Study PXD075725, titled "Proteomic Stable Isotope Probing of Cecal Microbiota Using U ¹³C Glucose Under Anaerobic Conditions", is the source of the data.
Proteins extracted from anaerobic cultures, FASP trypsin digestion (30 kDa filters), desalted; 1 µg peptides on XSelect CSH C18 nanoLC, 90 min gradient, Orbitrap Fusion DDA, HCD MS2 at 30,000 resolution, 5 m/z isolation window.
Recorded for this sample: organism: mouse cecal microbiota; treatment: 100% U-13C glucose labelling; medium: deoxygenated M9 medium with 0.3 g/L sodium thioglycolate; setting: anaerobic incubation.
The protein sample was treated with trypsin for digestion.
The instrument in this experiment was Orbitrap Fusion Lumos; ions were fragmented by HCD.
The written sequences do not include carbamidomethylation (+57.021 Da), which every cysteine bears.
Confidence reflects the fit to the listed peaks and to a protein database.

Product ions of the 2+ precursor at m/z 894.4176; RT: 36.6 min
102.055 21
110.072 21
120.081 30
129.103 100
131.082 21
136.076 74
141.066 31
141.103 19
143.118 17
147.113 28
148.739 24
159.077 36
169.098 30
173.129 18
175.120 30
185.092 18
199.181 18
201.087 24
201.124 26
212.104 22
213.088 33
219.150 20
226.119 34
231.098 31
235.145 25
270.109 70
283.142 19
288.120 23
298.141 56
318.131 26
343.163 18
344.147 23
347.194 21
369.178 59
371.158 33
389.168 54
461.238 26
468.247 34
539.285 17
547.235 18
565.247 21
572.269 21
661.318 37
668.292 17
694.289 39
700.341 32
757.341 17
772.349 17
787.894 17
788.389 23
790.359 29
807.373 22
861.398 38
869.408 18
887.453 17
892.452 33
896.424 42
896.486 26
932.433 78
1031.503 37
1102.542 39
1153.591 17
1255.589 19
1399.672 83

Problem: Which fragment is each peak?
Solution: E immonium 102.055, a2 131.082, b2-H2O 141.066, b2 159.077, y2-H2O 201.087, b3-H2O 270.109, b3 288.120, internal PAE 298.141, internal SET 318.131, internal AAEA 343.163, y3 347.194, internal PAEA 369.178, b4-H2O 371.158, b4 389.168, y4 461.238, internal PAEAV 468.247, internal PAEAVA 539.285, y5-H2O 572.269, y6 661.318, b7-H2O 668.292, y14^2+ 700.341, b8 757.341, y7-H2O 772.349, y7 790.359, y8 861.398, y9 932.433, y10 1031.503, y11 1102.542, y14 1399.672

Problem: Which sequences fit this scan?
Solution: ASETPAEAVAAEAENKEA 99%